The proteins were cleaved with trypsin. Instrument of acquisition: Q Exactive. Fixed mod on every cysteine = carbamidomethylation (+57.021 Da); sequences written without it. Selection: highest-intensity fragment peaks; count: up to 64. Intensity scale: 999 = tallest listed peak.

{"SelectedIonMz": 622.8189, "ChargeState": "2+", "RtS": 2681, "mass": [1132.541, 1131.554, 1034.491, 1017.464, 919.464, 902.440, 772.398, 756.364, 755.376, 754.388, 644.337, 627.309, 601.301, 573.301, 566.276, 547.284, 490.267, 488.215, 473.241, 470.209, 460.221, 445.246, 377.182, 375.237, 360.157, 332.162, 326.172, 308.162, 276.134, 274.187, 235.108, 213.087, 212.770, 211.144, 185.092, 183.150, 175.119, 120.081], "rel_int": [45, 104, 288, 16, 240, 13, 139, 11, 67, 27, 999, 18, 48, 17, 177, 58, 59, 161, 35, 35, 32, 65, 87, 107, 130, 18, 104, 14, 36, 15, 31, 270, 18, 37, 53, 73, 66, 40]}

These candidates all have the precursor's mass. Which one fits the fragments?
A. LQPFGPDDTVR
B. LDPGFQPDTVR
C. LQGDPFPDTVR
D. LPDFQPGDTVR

LPDFQPGDTVR, choice D.

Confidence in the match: 99%
Peak assignments: F immonium (120.08), y1 (175.12), a2 (183.15), int PD-CO (185.09), b2 (211.14), int PD (213.09), y2 (274.19), int FQ (276.13), b3-H2O (308.16), b3 (326.17), int PDF (360.16), y3 (375.24), a4 (445.25), b4 (473.24), int PDFQ (488.22), y4 (490.27), y5 (547.28), y10^2 (566.28), a5 (573.30), b5 (601.30), y6-NH3 (627.31), y6 (644.34), y7-H2O (754.39), b7 (755.38), y7 (772.40), y8-NH3 (902.44), y8 (919.46), y9-NH3 (1017.46), y9 (1034.49), y10 (1131.55)